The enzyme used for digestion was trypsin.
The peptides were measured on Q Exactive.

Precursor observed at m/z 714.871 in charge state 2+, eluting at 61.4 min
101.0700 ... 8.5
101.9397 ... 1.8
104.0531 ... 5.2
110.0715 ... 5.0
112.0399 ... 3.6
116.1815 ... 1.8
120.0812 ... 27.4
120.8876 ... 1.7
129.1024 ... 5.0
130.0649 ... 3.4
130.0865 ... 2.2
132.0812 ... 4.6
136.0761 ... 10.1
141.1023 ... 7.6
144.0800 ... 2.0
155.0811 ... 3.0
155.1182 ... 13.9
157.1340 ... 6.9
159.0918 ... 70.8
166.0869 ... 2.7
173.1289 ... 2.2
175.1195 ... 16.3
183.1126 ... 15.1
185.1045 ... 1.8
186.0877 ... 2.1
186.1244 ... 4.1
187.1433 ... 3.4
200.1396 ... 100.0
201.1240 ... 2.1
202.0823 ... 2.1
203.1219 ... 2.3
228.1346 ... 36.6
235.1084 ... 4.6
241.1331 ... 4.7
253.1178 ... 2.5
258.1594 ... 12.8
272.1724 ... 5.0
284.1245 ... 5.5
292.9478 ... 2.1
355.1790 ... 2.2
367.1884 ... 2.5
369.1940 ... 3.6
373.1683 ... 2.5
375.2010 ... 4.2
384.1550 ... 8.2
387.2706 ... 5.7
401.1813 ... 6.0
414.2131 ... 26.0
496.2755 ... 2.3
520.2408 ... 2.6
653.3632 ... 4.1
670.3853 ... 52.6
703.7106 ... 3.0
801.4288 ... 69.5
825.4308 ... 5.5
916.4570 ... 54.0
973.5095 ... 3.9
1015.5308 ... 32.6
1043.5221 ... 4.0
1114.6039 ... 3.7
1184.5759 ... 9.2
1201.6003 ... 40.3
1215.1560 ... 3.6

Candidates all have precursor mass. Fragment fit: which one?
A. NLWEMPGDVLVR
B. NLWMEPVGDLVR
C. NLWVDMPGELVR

(C)
Totals of matched b and y ions: 6 for A, 6 for B and 9 for C.

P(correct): 99%
Fragment ions: y1+ (175.1195) | y3+ (387.2706) | y6+ (670.3853) | y7+ (801.4288) | y8+ (916.4570) | y9+ (1015.5308) | y10+ (1201.6003) | b2+ (228.1346) | b3+ (414.2131) | y6-NH3+ (653.3632) | y10-NH3+ (1184.5759) | a2+ (200.1396) | int PG (155.0811) | int PGE (284.1245) | int WVD (401.1813) | int PGELV (496.2755) | immonium M (104.0531) | immonium W (159.0918)